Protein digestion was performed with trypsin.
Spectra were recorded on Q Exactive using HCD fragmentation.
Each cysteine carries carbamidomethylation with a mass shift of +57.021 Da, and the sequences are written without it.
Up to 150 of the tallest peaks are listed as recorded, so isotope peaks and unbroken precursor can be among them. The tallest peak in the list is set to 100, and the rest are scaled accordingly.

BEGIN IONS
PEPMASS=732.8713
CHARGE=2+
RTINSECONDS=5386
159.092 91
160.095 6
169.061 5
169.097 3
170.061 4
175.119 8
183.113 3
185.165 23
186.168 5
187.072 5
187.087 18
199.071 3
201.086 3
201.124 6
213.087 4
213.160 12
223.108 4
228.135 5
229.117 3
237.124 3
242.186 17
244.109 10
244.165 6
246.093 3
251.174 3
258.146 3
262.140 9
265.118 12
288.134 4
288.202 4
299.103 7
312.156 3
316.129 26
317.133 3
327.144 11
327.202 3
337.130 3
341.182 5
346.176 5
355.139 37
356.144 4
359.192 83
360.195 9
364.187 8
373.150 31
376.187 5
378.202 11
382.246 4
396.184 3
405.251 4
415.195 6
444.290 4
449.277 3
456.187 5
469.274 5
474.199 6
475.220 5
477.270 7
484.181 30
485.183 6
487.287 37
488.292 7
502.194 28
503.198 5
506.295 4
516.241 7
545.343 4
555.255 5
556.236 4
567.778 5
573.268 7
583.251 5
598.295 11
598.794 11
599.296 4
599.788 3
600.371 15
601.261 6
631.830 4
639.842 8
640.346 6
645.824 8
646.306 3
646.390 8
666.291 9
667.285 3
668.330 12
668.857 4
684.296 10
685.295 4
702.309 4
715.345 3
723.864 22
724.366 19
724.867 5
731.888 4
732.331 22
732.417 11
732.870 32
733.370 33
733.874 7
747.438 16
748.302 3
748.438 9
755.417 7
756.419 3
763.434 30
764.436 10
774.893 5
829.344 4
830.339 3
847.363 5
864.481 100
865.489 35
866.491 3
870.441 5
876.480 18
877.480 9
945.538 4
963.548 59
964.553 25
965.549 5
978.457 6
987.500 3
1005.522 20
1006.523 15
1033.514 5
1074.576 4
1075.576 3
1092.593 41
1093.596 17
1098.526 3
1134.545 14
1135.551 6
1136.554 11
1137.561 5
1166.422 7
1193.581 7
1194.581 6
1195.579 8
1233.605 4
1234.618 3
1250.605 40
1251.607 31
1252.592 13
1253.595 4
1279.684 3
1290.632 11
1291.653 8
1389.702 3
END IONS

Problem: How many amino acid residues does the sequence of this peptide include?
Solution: Residues: 12.

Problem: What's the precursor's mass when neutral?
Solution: (m/z − 1.00728) × 2 = 1463.728 Da.

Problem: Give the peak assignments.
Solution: {"159.09": "Imm-W", "160.10": "Imm-W 13C", "169.06": "b2-H2O", "183.11": "int(VT-H2O)", "187.07": "b2", "201.12": "int(VT)", "213.09": "int(PD)", "229.12": "int(EV)", "237.12": "int(TY-CO)", "242.19": "int(LK)", "244.11": "int(GW)", "262.14": "y2", "265.12": "int(TY)", "288.13": "int(WE-CO)", "316.13": "int(WE)", "317.13": "int(WE) 13C", "341.18": "y3-H2O", "346.18": "int(VTY-H2O)", "355.14": "b3-H2O", "356.14": "b3-H2O 13C", "359.19": "y3", "360.20": "int(TYL-H2O)", "364.19": "int(VTY)", "373.15": "b3", "378.20": "int(TYL)", "405.25": "int(YLK)", "415.20": "int(WEV)", "469.27": "y4-H2O", "474.20": "a4", "477.27": "int(VTYL)", "484.18": "b4-H2O", "485.18": "b4-H2O 13C", "487.29": "y4", "488.29": "y4 13C", "502.19": "b4", "503.20": "b4 13C", "506.30": "int(TYLK)", "516.24": "int(WEVT)", "573.27": "a5", "583.25": "b5-H2O", "600.37": "y5", "601.26": "b5", "639.84": "y10²⁺", "640.35": "y10²⁺ 13C", "684.30": "b6-H2O", "685.30": "b6-H2O 13C", "702.31": "b6", "723.86": "prec-H2O²⁺", "724.37": "prec-H2O²⁺ 13C", "724.87": "prec-H2O²⁺ 13C2", "732.87": "prec²⁺", "733.37": "prec²⁺ 13C", "733.87": "prec²⁺ 13C2", "763.43": "y6", "764.44": "y6 13C", "847.36": "b7-H2O", "864.48": "y7", "865.49": "y7 13C", "866.49": "y7 13C2", "945.54": "y8-H2O", "963.55": "y8", "964.55": "y8 13C", "965.55": "y8 13C2", "978.46": "b8", "1074.58": "y9-H2O", "1075.58": "y9-H2O 13C", "1092.59": "y9", "1093.60": "y9 13C"}

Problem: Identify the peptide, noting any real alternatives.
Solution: EGWEVTYLKPDK
Confidence: confident
Probable co-eluting peptide: VLGGMEETTTGVIR/2 at m/z 731.88, with y1 175.12, b2 213.16, y2 288.20, b4 327.20, y4 444.29, y5 545.34, y6 646.39, y7 747.44, y8 876.48, y9 1005.52, y10 1136.55, y11 1193.58, y12 1250.61